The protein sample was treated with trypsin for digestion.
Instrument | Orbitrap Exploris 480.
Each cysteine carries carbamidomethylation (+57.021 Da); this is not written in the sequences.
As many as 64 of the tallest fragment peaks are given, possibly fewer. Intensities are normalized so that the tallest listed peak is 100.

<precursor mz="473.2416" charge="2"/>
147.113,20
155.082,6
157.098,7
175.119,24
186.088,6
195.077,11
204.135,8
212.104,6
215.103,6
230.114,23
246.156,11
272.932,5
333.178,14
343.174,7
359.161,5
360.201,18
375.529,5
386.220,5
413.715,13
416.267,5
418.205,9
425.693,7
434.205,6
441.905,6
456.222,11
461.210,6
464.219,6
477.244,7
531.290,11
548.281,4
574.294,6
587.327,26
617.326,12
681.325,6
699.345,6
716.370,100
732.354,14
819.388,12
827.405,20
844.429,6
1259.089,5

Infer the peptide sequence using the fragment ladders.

The neutral mass calculated from the precursor m/z 473.2416 and charge 2+ is 944.469 Da.

y ions, from the C-terminus, starting at water plus a proton (19.018):
y1 175.119: +156.101 = R
y2 246.156: +71.037 = A
y3 360.201: +114.045 = N
y5 587.327: +227.126 = a mass that would fit A + R, or L/I + N, or Q + V
y6 716.370: +129.043 = E
y7 844.429: +128.059 = Q
From the end of the y ladder to the whole peptide (MH+): 101.05 = T

b series | from N-terminus | start H+ (1.007):
b2 230.114: +229.107 = a mass that would fit Q + T
b3 359.161: +129.047 = E

The steps fix TQE(227.126 Da)NAR, where a mass stands for residues that they leave open.

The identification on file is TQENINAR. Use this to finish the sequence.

NI accounts for the 227.126 gap (calc. 227.127).
Peptide mass: 944.468 Da (calculated).

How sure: very high
Peak identities:
716.37,y6
587.33,y5
175.12,y1
230.11,b2
827.41,y7-17
360.20,y3
413.72,y7-18^2
246.16,y2
343.17,y3-17
844.43,y7
186.09,int. NA
212.10,b2-18
699.35,y6-17
359.16,b3